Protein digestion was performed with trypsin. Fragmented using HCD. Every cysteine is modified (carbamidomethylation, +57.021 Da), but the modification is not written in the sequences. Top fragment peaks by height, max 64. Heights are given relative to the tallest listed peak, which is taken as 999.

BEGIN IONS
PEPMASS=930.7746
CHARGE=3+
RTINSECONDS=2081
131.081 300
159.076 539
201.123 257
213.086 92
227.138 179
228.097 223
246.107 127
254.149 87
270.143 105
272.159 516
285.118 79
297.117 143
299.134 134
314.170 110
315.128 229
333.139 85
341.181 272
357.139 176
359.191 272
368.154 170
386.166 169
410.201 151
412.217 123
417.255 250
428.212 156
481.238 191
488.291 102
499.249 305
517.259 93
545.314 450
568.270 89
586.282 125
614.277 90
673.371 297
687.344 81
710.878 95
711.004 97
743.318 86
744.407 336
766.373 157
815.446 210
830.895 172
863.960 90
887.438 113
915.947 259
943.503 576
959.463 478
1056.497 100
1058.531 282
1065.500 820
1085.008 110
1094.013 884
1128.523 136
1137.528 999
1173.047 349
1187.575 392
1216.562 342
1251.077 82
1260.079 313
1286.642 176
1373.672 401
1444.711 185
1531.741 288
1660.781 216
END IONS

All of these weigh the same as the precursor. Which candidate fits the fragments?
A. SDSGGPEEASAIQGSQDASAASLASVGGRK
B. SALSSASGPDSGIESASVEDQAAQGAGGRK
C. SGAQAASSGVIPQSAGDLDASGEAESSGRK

Option B. Totals of matched b and y ions: 1 for A, 30 for B and 0 for C.

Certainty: confident
What each peak is: y(4) at 417.255 | y(5) at 488.291 | y(6) at 545.314 | y(7) at 673.371 | y(8) at 744.407 | y(9) at 815.446 | y(10) at 943.503 | y(11) at 1058.531 | y(12) at 1187.575 | y(13) at 1286.642 | y(14) at 1373.672 | y(14)^2+ at 687.344 | y(15) at 1444.711 | y(16) at 1531.741 | y(16)^2+ at 766.373 | y(17) at 1660.781 | y(17)^2+ at 830.895 | y(18)^2+ at 887.438 | y(19)^2+ at 915.947 | y(20)^2+ at 959.463 | y(22)^2+ at 1065.500 | y(23)^2+ at 1094.013 | y(24)^2+ at 1137.528 | y(25)^2+ at 1173.047 | y(26)^2+ at 1216.562 | y(27)^2+ at 1260.079 | b(2) at 159.076 | b(3) at 272.159 | b(4) at 359.191 | b(6) at 517.259 | y(22)-H2O^2+ at 1056.497 | y(23)-H2O^2+ at 1085.008 | y(24)-H2O^2+ at 1128.523 | y(27)-H2O^2+ at 1251.077 | b(3)-H2O at 254.149 | b(4)-H2O at 341.181 | b(5)-H2O at 428.212 | b(6)-H2O at 499.249 | b(7)-H2O at 586.282 | a(2) at 131.081 | int LS at 201.123 | int PD at 213.086 | int SSA-H2O at 228.097 | int SSA at 246.107 | int DQA at 315.128 | int SSAS at 333.139 | int SGPD at 357.139 | int DQAA at 386.166